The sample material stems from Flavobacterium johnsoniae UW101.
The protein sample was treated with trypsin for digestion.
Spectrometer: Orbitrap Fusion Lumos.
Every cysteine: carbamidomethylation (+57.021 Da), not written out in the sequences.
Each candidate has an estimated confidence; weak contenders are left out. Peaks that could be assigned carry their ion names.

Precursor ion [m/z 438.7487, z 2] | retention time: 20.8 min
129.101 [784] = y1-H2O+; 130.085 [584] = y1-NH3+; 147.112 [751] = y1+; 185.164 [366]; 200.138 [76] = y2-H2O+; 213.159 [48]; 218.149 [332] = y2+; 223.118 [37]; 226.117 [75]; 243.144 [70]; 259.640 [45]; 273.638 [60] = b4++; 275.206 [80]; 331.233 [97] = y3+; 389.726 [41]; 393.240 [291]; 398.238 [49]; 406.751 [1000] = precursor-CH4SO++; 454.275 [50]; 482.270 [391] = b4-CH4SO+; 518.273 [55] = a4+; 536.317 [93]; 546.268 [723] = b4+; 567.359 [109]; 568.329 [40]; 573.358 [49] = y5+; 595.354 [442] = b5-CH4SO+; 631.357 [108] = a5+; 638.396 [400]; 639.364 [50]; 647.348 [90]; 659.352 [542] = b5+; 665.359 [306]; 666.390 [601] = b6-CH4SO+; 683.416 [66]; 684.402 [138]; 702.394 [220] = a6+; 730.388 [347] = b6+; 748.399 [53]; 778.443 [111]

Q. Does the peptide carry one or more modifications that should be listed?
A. Modified: yes (oxidation on M1).

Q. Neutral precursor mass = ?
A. 875.483 Da [(m/z − 1.00728) × 2].

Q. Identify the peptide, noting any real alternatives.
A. M[+15.9949]RIELAK (99%)

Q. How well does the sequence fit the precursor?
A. Error in ppm: -8.0 (calculated m/z 438.7522).